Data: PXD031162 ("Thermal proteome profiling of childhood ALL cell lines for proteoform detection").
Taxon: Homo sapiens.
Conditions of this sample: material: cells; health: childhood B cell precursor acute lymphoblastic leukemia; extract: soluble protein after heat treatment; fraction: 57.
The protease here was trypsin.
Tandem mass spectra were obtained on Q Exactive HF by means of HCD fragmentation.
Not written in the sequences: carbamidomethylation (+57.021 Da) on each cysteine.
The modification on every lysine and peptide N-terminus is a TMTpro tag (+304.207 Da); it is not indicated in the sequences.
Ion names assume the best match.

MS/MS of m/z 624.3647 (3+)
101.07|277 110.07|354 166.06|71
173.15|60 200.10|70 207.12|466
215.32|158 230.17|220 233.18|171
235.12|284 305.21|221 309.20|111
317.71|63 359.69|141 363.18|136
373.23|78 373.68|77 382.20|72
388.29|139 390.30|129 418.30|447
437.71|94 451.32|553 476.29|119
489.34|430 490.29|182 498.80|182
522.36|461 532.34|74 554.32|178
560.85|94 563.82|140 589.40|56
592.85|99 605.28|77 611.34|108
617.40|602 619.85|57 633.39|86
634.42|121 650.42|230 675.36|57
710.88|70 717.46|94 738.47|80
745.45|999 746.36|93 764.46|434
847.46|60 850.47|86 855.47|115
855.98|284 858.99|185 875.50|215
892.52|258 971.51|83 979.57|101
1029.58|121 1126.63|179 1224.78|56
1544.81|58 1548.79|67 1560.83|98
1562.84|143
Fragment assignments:
451.32  y1
522.36  y2
650.42  y3
764.46  y4
892.52  y5
1029.58  y6
1126.63  y7
563.82  y7 2+
418.30  b1
489.34  b2
617.40  b3
745.45  b4
979.57  b6
490.29  b6 2+
554.32  b7 2+
611.34  b8 2+
675.36  b9 2+
710.88  b10 2+
633.39  y3-NH3
875.50  y5-NH3
390.30  a1
589.40  a3
717.46  a4
200.10  internal AQ
207.12  internal PH-CO
235.12  internal PH
363.18  internal QPH
605.28  internal PHQNQ
101.07  imm Q
110.07  imm H
305.21  whole tag
Possible peptides: {"LAQQPHQNQAK": "99%"}
Modified residues: only the fixed ones | Formula: C69[13C]14H137N21[15N]4O23 | Theoretical neutral mass: 1870.0670 Da | Precursor mass error: +2.8 ppm | Backbone bonds with an ion: 10 of 10 | Source protein: Condensin complex subunit 3 (NCAPG, Q9BPX3) | Location: 16-26 | Order not shown by the fragments: none